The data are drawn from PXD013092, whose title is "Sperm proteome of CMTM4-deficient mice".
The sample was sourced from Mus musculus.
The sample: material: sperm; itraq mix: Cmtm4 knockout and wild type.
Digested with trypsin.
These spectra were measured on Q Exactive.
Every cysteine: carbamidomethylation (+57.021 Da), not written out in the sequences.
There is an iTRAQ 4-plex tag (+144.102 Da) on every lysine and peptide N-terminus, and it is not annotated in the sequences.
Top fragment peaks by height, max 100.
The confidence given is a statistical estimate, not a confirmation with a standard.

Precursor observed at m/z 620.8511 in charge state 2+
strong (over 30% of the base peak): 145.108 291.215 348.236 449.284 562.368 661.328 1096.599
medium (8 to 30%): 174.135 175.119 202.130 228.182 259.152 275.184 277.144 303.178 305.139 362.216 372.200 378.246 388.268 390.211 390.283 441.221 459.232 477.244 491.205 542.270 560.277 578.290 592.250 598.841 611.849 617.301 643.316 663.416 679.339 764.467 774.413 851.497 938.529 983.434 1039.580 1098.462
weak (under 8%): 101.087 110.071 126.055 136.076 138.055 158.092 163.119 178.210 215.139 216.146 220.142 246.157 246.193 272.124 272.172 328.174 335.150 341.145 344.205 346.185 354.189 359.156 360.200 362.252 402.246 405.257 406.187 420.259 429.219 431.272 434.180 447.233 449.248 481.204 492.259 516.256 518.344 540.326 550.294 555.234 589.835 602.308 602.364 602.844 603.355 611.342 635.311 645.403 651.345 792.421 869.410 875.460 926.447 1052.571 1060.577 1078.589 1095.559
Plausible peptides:
* GTSSTTITGK: 99%
PTMs: only the fixed ones
Error: -3.0 ppm
Bonds covered: 9 of 9
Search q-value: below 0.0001
Taxon: Mus musculus
Residues whose order the peaks leave open: none
Fragment assignments: y1 291.215, y2 348.236, y3 449.284, y4 562.368, y5 663.416, y6 764.467, y7 851.497, y8 938.529, y9 1039.580, b1 202.130, b2 303.178, b3 390.211, b4 477.244, b5 578.290, b6 679.339, b7 792.421, y3-H2O 431.272, y5-H2O 645.403, b3-H2O 372.200, b4-H2O 459.232, b5-H2O 560.277, b6-H2O 661.328, b7-H2O 774.413, b8-H2O 875.460, a1 174.135, a2 275.184, a3 362.216, a4 449.248, a5 550.294, a6 651.345, p-H2O^2 611.849, int TI 215.139, whole tag 145.108